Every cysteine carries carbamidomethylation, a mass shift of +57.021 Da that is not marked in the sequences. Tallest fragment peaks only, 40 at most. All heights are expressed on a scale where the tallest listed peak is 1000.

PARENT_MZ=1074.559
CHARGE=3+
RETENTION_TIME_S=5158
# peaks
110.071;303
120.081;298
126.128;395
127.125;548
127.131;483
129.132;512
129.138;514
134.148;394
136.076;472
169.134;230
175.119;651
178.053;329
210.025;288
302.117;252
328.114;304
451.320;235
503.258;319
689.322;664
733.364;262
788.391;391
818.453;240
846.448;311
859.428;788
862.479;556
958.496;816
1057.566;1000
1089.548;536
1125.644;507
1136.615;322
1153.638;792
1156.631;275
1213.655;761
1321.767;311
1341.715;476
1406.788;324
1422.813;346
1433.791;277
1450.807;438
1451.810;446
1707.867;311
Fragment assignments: 175.119 [y1+ +R] | 503.258 [y5+] | 689.322 [y7+ +GE] | 788.391 [y8+ +V] | 859.428 [y9+ +A] | 958.496 [y10+ +V] | 1057.566 [y11+ +V] | 1156.631 [y12+ +V] | 1213.655 [y13+ +G] | 1341.715 [y15+ +GA] | 733.364 [b6+] | 846.448 [b7+ +L] | 1153.638 [b10+ +PPL] | 1450.807 [b13+ +PVT] | 1707.867 [y19-CH4SO+] | 1136.615 [b10-NH3+] | 1433.791 [b13-NH3+] | 818.453 [a7+] | 1125.644 [a10+] | 1422.813 [a13+] | 302.117 [internal-PGM(+15.99)] | 136.076 [imm. Y] | 1451.810 [b13+ 13C]
Possible sequences:
#1 QGLYDRLPPLPVTPGM(+15.99)EGAGVVVAVGEGVGDR | 0.90
PTMs: oxidation on M16
Elemental formula: C141H229N39O45S
Theoretical neutral mass: 3220.6550 Da
Intensity explained: 63%
Backbone bonds with an ion: 14 of 31
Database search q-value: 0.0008

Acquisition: The study covers Acyrthosiphon pisum and Mus musculus. The sample: material: tissue membrane protein fraction (pooled TMT mix of six tissues); tmt channels: kidney, heart, brain, liver, brown adipose tissue, white adipose tissue (2 replicates each), tissue mixture; extract: SDC-ACE enriched de-palmitoylated peptides; method: TMTpro labelling, high pH RP fractionation, Orbitrap Exploris 480, HCD; fraction: high pH fraction 03. Proteins were cut into peptides with trypsin. Fragmented using HCD.